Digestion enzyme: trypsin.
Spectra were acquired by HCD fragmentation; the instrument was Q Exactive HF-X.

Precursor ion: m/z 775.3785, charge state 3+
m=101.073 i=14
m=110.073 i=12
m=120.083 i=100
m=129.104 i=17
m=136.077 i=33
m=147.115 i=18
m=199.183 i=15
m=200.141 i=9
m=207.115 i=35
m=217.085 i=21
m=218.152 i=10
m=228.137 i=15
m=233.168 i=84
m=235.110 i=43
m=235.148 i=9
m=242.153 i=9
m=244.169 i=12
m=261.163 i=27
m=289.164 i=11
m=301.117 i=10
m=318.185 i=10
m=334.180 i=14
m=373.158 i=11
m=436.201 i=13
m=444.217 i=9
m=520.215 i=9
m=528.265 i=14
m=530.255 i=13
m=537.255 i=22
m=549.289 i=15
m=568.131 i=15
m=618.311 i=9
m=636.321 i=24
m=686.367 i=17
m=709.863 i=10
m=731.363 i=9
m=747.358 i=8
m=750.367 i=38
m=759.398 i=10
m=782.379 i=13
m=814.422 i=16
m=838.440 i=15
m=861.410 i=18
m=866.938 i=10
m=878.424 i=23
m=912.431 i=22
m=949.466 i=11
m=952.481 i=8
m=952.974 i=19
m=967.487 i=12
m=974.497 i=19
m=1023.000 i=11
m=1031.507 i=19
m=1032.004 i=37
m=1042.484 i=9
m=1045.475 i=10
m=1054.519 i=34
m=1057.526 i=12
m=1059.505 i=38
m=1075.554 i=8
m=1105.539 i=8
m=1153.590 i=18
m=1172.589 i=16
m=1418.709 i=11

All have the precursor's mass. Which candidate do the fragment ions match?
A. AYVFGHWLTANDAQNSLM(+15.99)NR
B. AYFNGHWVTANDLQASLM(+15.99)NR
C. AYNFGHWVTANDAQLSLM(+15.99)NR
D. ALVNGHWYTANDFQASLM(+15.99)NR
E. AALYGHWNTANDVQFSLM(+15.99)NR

It's A: AYVFGHWLTANDAQNSLM(+15.99)NR.

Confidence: high
Fragment ions:
101.073 immonium Q
110.073 immonium H
120.083 immonium F
136.077 immonium Y
207.115 a2
235.110 b2
289.164 y2
301.117 AND internal
334.180 b3
436.201 y3
549.289 y4
618.311 y5-H2O
636.321 y5
686.367 y6-CH4SO
750.367 y6
814.422 y7-CH4SO
861.410 b7
878.424 y7
949.466 y8
974.497 b8
1057.526 b9-H2O
1075.554 b9
Likely interfering peptide: YHVQPATDFIVSETQYDIAK, 3+, precursor 775.73. Ions: y1 147.115, y2 218.152, b4 528.265, y7 838.440, b8 912.431, y8 967.487, y9 1054.519, b9 1059.505, y10 1153.590, b10 1172.589